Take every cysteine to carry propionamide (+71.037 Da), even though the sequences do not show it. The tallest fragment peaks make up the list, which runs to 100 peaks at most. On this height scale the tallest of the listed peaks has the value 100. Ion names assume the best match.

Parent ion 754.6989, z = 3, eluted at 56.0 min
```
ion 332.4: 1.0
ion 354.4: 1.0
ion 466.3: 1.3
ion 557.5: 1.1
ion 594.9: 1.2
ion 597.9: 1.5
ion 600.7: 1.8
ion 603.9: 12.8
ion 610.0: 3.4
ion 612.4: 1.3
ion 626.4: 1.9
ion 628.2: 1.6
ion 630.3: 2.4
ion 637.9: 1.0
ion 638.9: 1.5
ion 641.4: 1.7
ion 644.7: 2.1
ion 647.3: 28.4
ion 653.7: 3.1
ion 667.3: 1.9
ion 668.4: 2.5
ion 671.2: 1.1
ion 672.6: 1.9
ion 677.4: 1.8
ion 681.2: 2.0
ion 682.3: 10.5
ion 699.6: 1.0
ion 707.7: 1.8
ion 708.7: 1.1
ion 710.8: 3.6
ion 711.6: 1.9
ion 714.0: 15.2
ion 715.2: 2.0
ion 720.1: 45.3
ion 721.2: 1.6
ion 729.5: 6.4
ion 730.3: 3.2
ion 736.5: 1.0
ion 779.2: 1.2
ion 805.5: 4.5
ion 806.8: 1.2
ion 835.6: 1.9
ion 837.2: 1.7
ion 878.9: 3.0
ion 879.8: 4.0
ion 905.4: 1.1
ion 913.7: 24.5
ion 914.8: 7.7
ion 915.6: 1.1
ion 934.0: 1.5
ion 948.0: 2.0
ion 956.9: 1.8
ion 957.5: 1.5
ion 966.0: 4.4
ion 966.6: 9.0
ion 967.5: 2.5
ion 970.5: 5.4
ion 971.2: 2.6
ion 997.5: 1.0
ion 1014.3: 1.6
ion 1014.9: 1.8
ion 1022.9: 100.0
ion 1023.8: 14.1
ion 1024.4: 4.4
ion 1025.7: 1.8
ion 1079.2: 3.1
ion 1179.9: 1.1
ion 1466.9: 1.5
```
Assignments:
- y7, 805.5
- b11++, 630.3
- b13++ +PT, 729.5
- b16++ +PDS, 878.9
- b17++ +C, 966.0
- b18++ +I, 1022.9
- b18+++, 682.3
- b19++ +I, 1079.2
- b19+++, 720.1
- b19-H2O+++ or b19-NH3+++, 714.0
Sequence: IQHSITAQDHQPTPDSCIIS (very high, 99%)
Mods: only the fixed ones | Theoretical neutral mass: 2261.0746 Da | Precursor mass error: +0.1 ppm | Bond coverage: 6 of 19 | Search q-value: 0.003 | Taxon: Homo sapiens | Order not fixed by the main ion series: I1-Q11, P12-T13, P14-S16

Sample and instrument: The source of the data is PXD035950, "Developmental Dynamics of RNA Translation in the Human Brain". Source species: Homo sapiens. Experimental condition: material: neurons. Proteolysis: trypsin. Mass spectrometer: LTQ Orbitrap Velos. Fragmentation method: CID. MS2 resolution: low (0.5 m/z tolerance).